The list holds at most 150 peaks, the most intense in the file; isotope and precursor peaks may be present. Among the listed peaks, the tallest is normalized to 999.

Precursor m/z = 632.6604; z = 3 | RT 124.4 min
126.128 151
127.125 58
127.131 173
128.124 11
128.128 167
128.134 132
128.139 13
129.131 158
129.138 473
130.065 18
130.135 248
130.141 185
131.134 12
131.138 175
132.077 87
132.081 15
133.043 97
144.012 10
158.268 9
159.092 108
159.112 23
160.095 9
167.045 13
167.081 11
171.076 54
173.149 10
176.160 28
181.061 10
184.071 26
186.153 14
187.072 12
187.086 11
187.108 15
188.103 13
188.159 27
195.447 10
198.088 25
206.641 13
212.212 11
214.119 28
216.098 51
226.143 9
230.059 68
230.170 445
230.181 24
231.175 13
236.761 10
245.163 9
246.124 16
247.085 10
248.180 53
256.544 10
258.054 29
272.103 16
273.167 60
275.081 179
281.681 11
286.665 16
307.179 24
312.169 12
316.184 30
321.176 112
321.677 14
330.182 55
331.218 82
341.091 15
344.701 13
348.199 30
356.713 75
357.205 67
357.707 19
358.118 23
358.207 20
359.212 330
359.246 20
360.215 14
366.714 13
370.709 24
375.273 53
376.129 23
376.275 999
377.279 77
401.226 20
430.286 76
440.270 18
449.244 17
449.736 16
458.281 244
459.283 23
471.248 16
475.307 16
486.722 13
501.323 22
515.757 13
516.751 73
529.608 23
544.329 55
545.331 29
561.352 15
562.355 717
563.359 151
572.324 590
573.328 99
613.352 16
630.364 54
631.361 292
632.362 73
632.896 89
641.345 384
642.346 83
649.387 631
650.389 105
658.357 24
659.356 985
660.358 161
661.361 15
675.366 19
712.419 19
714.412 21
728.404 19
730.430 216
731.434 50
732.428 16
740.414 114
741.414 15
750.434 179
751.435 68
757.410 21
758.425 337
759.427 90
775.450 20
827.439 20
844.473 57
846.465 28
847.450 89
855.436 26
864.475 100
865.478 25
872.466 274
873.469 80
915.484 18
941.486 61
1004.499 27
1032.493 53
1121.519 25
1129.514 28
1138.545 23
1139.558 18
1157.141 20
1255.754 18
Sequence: [TMT6plex]-EVNSVNC[Carbamidomethyl]NTSWK[TMT6plex] (confidence 0.99)
Calculated mass: 1894.9613 Da | Precursor error: -1.0 ppm | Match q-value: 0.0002 | Neutral mass: 1894.959 Da
Peak identities: 376.275 (y1), 562.355 (y2), 281.681 (y2(2+)), 649.387 (y3), 750.434 (y4), 864.475 (y5), 1138.545 (y7), 359.212 (b1), 458.281 (b2), 572.324 (b3), 659.356 (b4), 758.425 (b5), 872.466 (b6), 1032.493 (b7), 359.246 (y1-NH3), 273.167 (y2-NH3(2+)), 732.428 (y4-H2O), 366.714 (y4-H2O(2+)), 846.465 (y5-H2O), 847.450 (y5-NH3), 1121.519 (y7-NH3), 440.270 (b2-H2O), 641.345 (b4-H2O), 740.414 (b5-H2O), 855.436 (b6-NH3), 1129.514 (b8-NH3), 331.218 (a1), 430.286 (a2), 544.329 (a3), 631.361 (a4), 730.430 (a5), 844.473 (a6), 1004.499 (a7), 159.112 (SV-CO internal), 187.108 (SV internal), 188.103 (NT-CO internal), 198.088 (NT-H2O internal), 214.119 (VN internal), 216.098 (NT internal), 247.085 (NC[Carbamidomethyl]-CO internal), 275.081 (NC[Carbamidomethyl] internal), 358.118 (C[Carbamidomethyl]NT-H2O internal), 376.129 (C[Carbamidomethyl]NT internal), 133.043 (immonium C(cam)), 159.092 (immonium W), 230.170 (whole tag), 126.128 (tag reporter), 127.125 (tag reporter), 127.131 (tag reporter), 128.124 (tag reporter), 128.128 (tag reporter), 128.134 (tag reporter), 128.139 (tag reporter), 129.131 (tag reporter), 129.138 (tag reporter), 130.135 (tag reporter), 130.141 (tag reporter), 131.134 (tag reporter), 131.138 (tag reporter), 160.095 (immonium W M+1), 231.175 (whole tag M+1), 360.215 (b1 M+1), 377.279 (y1 M+1), 459.283 (b2 M+1), 545.331 (a3 M+1), 563.359 (y2 M+1), 573.328 (b3 M+1), 632.362 (a4 M+1), 642.346 (b4-H2O M+1), 650.389 (y3 M+1), 660.358 (b4 M+1), 661.361 (b4 M+2), 731.434 (a5 M+1), 741.414 (b5-H2O M+1), 751.435 (y4 M+1), 759.427 (b5 M+1), 865.478 (y5 M+1), 873.469 (b6 M+1), 1139.558 (y7 M+1)

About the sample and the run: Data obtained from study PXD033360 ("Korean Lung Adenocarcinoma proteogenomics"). The sample material stems from Homo sapiens. The sample: material: lung tissue; clinical group: never-smoker lung adenocarcinoma without EGFR or ALK alteration; extract: tryptic peptides, high-pH reversed-phase fraction, global proteome; fraction: 17. Enzyme used for proteolysis: trypsin. The instrument in this experiment was Q Exactive; ions were fragmented by HCD.